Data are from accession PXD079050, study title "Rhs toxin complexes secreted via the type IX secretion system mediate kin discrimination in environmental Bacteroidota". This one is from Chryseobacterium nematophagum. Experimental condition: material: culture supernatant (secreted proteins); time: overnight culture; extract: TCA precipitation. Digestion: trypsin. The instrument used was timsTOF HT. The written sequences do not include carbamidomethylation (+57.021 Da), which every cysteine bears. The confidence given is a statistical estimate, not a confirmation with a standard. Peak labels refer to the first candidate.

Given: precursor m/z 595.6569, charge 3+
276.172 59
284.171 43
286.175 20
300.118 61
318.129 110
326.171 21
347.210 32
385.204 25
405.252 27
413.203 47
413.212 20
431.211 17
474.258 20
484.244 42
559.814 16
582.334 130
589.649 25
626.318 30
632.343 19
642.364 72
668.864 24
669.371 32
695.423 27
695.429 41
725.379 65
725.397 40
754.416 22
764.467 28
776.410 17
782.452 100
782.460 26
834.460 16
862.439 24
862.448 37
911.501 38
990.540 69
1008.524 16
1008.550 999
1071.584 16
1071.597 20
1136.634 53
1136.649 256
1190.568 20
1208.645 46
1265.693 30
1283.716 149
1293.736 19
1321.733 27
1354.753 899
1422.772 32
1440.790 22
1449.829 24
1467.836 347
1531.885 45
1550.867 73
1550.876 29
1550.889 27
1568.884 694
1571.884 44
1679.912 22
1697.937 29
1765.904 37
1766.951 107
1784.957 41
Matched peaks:
mz,ion
284.17,y2 +HK
582.33,y5 +AQV
695.42,y6 +L
782.45,y7 +S
911.50,y8 +E
1008.55,y9 +P
1136.65,y10 +K
1283.72,y11 +F
642.36,y11(2+)
1354.75,y12 +A
1467.84,y13 +I
1568.88,y14 +T
1697.94,y15 +E
318.13,b3 +SET
431.21,b4 +I
990.54,y9-18
559.81,y10-18(2+)
1265.69,y11-18
668.86,y12-18(2+)
669.37,y12-17(2+)
1449.83,y13-18
1550.87,y14-18
1679.91,y15-18
300.12,b3-18
413.20,b4-18
484.24,b5-18
589.65,prec-18(3+)
1784.96,prec
276.17,int FK
286.18,int TIA
347.21,int AFK
626.32,int PESLAQ
Leading candidate: SETIAFKPESLAQVHK (0.99)
Error: +1.1 ppm
Intensity explained: 82%
Observed mass: 1783.949 Da
Order taken from the database: A12-V14, H15-K16